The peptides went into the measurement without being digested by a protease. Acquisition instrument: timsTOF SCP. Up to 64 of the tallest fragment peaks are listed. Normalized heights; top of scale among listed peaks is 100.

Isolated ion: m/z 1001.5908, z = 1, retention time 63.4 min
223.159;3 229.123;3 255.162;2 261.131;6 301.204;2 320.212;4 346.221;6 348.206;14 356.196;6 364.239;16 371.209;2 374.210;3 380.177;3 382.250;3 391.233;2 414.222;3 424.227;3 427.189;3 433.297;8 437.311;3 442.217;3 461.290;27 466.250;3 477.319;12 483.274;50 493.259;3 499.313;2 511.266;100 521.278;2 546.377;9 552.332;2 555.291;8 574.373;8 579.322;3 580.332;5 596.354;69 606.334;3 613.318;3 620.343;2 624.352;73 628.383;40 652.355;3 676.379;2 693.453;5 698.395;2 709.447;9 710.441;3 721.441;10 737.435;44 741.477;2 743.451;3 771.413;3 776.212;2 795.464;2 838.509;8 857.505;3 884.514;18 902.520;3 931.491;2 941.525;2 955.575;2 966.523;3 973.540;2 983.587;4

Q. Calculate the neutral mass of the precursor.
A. 1000.584 Da [(m/z − 1.00728) × 1].

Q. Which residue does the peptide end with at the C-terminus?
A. Valine, symbol V.

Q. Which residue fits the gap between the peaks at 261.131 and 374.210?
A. The peaks are 113.079 apart, matching leucine or isoleucine (L/I) with residue mass 113.084.

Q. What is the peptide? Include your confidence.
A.
1. YPLHILFV - secure

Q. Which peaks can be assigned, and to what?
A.
mz,ion
511.266,b4
624.352,b5
596.354,a5
483.274,a4
737.435,b6
628.383,y5
461.290,internal-PLHI
884.514,b7
364.239,internal-LHI
348.206,internal-PLH
477.319,internal-LHIL
721.441,internal-PLHILF
709.447,a6
838.509,y7
574.373,internal-PLHIL
346.221,a3
261.131,b2
983.587,precursor-H2O
606.334,b5-H2O
493.259,b4-H2O
374.210,b3
710.441,a6 isotope
741.477,y6